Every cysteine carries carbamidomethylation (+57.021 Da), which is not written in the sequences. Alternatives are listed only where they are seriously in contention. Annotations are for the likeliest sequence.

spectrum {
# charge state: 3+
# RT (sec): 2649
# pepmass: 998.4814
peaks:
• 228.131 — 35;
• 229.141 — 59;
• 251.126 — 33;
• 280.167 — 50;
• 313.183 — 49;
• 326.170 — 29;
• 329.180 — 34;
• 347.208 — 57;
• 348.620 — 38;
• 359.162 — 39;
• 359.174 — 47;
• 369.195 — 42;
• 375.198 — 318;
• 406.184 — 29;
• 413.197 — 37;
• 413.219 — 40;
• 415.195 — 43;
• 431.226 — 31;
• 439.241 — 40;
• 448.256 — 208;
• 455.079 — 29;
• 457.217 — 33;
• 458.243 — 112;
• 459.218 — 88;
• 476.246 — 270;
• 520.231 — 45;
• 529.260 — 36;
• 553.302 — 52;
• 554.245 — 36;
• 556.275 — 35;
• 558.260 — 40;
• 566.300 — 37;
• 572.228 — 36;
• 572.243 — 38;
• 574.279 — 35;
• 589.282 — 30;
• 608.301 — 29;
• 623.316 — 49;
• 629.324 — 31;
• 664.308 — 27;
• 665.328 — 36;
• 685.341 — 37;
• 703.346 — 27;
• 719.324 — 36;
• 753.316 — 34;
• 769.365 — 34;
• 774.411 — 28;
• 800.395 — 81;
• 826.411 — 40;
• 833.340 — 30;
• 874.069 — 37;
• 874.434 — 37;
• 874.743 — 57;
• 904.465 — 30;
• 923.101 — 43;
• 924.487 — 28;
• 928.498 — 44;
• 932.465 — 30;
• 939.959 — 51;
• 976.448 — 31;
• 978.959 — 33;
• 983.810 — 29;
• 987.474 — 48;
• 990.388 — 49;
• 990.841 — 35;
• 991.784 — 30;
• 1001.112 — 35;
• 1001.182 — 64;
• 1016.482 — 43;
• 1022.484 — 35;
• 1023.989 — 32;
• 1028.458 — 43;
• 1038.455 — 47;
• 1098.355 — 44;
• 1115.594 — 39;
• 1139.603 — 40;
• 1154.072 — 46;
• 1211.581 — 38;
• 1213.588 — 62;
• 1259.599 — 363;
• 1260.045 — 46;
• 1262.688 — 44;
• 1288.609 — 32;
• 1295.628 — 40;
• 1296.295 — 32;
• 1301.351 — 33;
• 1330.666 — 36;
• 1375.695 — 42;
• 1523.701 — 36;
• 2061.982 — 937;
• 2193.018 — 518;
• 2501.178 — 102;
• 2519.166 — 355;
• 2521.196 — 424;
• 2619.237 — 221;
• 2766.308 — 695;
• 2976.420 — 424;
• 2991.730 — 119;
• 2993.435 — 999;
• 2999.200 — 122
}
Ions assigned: 2993.435 -> p, 2061.982 -> y(19), 2766.308 -> y(25), 2193.018 -> y(20), 1259.599 -> y(23)^2, 375.198 -> b(3), 476.246 -> b(4), 2619.237 -> y(24), 448.256 -> a(4), 458.243 -> b(4)-18, 2501.178 -> y(23)-17, 459.218 -> b(4)-17, 347.208 -> a(3), 369.195 -> y(3), 228.131 -> b(2), 556.275 -> b(5)-17, 1022.484 -> y(19)-18^2, 932.465 -> b(8), 326.170 -> int. PDL
Proposed sequence: VQFTPDLMPSDILGTEVLEEDHGTGHR, low, 60%

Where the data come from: The sample was taken from Caulobacter vibrioides NA1000. Experimental condition: strain: NA1000; material: whole cells. The digest was prepared with trypsin. Spectra were acquired on timsTOF Pro.